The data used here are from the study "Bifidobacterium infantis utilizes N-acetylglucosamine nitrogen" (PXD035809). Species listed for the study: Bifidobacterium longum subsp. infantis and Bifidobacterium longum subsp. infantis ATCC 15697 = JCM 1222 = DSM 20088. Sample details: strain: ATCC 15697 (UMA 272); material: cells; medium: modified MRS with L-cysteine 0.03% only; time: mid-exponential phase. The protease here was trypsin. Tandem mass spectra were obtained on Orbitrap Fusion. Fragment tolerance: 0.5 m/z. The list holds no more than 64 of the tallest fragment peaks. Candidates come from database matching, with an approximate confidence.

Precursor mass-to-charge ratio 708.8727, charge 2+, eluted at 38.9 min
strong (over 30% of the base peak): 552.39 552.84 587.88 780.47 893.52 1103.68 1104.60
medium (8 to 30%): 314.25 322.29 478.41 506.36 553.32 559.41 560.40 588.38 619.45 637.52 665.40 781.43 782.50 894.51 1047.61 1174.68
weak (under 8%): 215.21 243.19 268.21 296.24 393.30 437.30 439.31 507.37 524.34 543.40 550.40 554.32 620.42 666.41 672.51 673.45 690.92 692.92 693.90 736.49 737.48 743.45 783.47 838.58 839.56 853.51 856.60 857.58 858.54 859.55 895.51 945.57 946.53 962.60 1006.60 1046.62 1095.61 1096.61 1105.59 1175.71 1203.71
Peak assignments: 322.29 y2+ +FR, 437.30 y3+ +D, 550.40 y4+ +L, 665.40 y5+ +D, 780.47 y6+ +D, 893.52 y7+ +L, 1006.60 y8+ +I, 1103.68 y9+ +P, 552.39 y9++, 1174.68 y10+ +A, 587.88 y10++, 243.19 b2+ +EL, 314.25 b3+ +A, 524.34 b5+ +PI, 637.52 b6+ +L, 1095.61 b10+, 296.24 b3-H2O+, 393.30 b4-H2O+, 506.36 b5-H2O+, 619.45 b6-H2O+, 962.60 b9-H2O+, 215.21 a2+, 839.56 a8+, 620.42 b6-H2O+ M+1, 666.41 y5+ M+1, 781.43 y6+ M+1, 894.51 y7+ M+1, 1096.61 b10+ M+1, 1104.60 y9+ M+1, 1175.71 y10+ M+1
Potential peptides:
- ELAPILDDLDFR (confidence 99%)
Modified residues: none
Chemical formula: C64H101N15O21
Calculated monoisotopic mass: 1415.7296 Da
Mass error: +0.8 ppm
Bonds covered: 9 of 11
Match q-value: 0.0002
Neutral mass: 1415.731 Da